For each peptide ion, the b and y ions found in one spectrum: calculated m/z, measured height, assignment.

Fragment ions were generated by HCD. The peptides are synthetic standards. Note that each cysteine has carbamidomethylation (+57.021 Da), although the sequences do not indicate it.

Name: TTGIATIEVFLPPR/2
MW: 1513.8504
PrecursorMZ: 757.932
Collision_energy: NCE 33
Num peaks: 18
175.12 24 y1
203.10 14 b2
260.12 23 b3
272.17 5 y2
369.22 76 y3
373.21 8 b4
444.25 3 b5
482.31 13 y4
545.29 2 b6
629.38 25 y5
728.45 28 y6
787.42 2 b8
857.49 51 y7
970.57 39 y8
1071.62 70 y9
1142.66 100 y10
1255.74 6 y11
1312.76 29 y12

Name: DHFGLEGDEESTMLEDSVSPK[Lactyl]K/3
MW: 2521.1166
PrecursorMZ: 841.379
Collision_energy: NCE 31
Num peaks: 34
127.05 2 b2++
147.11 20 y1
229.10 1 b4++
253.09 8 b2
266.16 1 y4++
347.23 6 y2
359.21 3 y6++
400.16 8 b3
444.28 100 y3
457.18 2 b4
531.31 26 y4
565.23 5 b10++
570.27 13 b5
608.74 2 b11++
630.38 5 y5
659.27 3 b12++
699.31 9 b6
717.41 4 y6
756.33 2 b7
832.44 30 y7
871.36 11 b8
961.48 17 y8
996.41 1 b18++
1000.40 7 b9
1074.57 13 y9
1088.45 1 b20++
1129.44 11 b10
1205.61 15 y10
1216.48 2 b11
1306.66 1 y11
1317.52 1 b12
1393.69 1 y12
1448.56 3 b13
1522.73 2 y13

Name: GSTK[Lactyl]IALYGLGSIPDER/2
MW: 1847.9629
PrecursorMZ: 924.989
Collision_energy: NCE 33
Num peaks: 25
145.06 3 b2
175.12 32 y1
304.16 100 y2
419.19 2 y3
446.22 15 b4
516.24 57 y4
559.31 6 b5
567.31 2 b11++
629.33 8 y5
630.35 11 b6
716.36 11 y6
743.43 5 b7
773.38 45 y7
886.46 13 y8
906.49 3 b8
943.48 94 y9
963.51 3 b9
1106.55 76 y10
1133.62 2 b11
1219.63 44 y11
1220.65 28 b12
1290.67 99 y12
1403.75 26 y13
1545.82 42 b15
1603.87 2 y14